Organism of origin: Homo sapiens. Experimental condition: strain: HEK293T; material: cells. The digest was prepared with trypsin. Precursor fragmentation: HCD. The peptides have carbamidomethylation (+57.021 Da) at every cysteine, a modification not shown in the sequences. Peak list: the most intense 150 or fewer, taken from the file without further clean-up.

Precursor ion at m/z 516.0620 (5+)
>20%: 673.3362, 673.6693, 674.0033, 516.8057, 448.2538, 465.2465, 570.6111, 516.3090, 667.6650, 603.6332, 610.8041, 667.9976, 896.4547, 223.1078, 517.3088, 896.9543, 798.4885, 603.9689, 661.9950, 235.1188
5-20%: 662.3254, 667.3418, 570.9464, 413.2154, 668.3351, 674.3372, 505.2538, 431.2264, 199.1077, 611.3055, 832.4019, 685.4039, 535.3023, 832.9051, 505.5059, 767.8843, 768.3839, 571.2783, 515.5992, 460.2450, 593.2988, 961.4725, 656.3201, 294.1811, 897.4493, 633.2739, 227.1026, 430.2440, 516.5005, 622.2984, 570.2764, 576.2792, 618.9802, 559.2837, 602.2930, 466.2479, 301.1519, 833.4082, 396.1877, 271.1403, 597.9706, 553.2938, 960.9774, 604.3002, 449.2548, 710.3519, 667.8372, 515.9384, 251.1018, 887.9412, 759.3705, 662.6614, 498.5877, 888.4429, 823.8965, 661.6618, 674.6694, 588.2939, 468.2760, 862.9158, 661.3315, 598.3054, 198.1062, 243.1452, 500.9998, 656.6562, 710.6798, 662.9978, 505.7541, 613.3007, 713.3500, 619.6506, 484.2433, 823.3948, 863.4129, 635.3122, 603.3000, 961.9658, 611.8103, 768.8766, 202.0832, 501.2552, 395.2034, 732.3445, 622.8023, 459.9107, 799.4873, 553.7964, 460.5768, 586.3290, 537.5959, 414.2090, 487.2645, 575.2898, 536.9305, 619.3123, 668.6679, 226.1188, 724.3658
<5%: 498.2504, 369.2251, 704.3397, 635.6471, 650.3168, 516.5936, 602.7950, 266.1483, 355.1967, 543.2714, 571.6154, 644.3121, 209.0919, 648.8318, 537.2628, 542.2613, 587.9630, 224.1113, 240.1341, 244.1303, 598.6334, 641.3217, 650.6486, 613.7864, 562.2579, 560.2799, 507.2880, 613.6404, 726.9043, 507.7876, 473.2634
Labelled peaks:
| m/z | ion |
|---|---|
| 294.1811 | y2 |
| 465.2465 | y4 |
| 593.2988 | y5 |
| 553.2938 | y9^2 |
| 610.8041 | y10^2 |
| 667.3418 | y11^2 |
| 724.3658 | y12^2 |
| 767.8843 | y13^2 |
| 832.4019 | y14^2 |
| 896.4547 | y15^2 |
| 597.9706 | y15^3 |
| 960.9774 | y16^2 |
| 673.3362 | y17^3 |
| 243.1452 | b2 |
| 431.2264 | b4 |
| 559.2837 | b5 |
| 622.2984 | b11^2 |
| 543.2714 | b14^3 |
| 618.9802 | b16^3 |
| 661.9950 | b17^3 |
| 576.2792 | y5-17 |
| 704.3397 | y6-18 |
| 602.2930 | y10-17^2 |
| 759.3705 | y13-17^2 |
| 823.3948 | y14-18^2 |
| 823.8965 | y14-17^2 |
| 887.9412 | y15-17^2 |
| 226.1188 | b2-17 |
| 413.2154 | b4-18 |
| 542.2613 | b5-17 |
| 271.1403 | b5-18^2 |
| 613.3007 | b11-18^2 |
| 613.7864 | b11-17^2 |
| 199.1077 | PE-28 internal |
| 202.0832 | NS internal |
| 209.0919 | PE-18 internal |
| 227.1026 | PE internal |
| 355.1967 | PEK internal |
| 484.2433 | PEKE internal |
| 466.2479 | y4 13C |
| 553.7964 | y9^2 13C |
| 598.3054 | y15^3 13C |
| 602.7950 | y10-17^2 13C |
| 603.3000 | y10-17^2 13C2 |
| 611.3055 | y10^2 13C |
| 611.8103 | y10^2 13C2 |
| 619.3123 | b16^3 13C |
| 619.6506 | b16^3 13C2 |
| 622.8023 | b11^2 13C |
| 662.3254 | b17^3 13C |
| 662.6614 | b17^3 13C2 |
| 662.9978 | b17^3 13C3 |
| 667.8372 | y11^2 13C |
| 673.6693 | y17^3 13C |
| 674.0033 | y17^3 13C2 |
| 674.3372 | y17^3 13C3 |
| 768.3839 | y13^2 13C |
| 832.9051 | y14^2 13C |
| 833.4082 | y14^2 13C2 |
| 888.4429 | y15-17^2 13C |
| 896.9543 | y15^2 13C |
| 897.4493 | y15^2 13C2 |
| 961.4725 | y16^2 13C |
| 961.9658 | y16^2 13C2 |
Suggested sequence: KNSTQPEKESNLDRLNEQGNFK - very high
Calculated mass: 2575.2627 Da
Backbone bonds with an ion: 16 of 21
Observed mass: 2575.274 Da